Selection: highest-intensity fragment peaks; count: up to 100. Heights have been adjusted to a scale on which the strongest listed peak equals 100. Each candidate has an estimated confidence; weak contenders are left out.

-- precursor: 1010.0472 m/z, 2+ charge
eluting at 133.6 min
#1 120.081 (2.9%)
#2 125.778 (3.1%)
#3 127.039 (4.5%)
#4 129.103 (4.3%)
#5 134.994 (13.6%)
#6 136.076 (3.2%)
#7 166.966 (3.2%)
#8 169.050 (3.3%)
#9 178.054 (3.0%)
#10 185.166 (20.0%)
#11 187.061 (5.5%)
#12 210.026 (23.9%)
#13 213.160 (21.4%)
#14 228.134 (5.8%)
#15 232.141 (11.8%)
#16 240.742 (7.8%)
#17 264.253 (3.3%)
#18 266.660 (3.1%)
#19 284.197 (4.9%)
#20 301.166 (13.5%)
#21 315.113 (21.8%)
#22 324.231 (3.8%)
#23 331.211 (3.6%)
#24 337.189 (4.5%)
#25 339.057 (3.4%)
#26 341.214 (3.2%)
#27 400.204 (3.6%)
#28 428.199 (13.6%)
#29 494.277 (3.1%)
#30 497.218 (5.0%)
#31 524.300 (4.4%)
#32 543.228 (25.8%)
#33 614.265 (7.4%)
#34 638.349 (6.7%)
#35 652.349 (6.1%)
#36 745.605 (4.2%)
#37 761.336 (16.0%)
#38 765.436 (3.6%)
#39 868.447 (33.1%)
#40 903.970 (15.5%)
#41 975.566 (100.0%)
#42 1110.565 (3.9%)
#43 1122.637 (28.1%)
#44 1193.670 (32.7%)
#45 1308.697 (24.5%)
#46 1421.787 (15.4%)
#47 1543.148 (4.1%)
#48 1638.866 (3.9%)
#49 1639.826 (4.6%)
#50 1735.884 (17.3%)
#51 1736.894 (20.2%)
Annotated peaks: y9 (975.566); y16^2 (868.447); y11 (1193.670); y10 (1122.637); int PGC(+57.02)LD (543.228); y12 (1308.697); int PGC(+57.02) (315.113); b2 (213.160); y16+i (1736.894); a2 (185.166); y16 (1735.884); y17^2 (903.970); y13 (1421.787); int PGC(+57.02)L (428.199); y2 (232.141); int PGC(+57.02)LDA (614.265); y6 (652.349); b3 (284.197); int PLL (324.231); y3 (331.211); y7 (765.436); imm. Y (136.076); y4 (494.277); imm. F (120.081)
Best candidate: VLAPGC(+57.02)LDAFPLLSAYVGR
Estimated confidence: near certain, 99%
Error: +6.9 ppm | Intensity explained: 73% | Backbone bonds with an ion: 12 of 18 | Source protein: Glutathione S-transferase P (GSTP1, P09211) | Taxon: Homo sapiens

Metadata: The origin of the sample is Homo sapiens. Conditions of this sample: strain: HEK293; material: cells; method: affinity purification LC-MS/MS, Q Exactive; treatment: GST control bait. The method of fragmentation was HCD.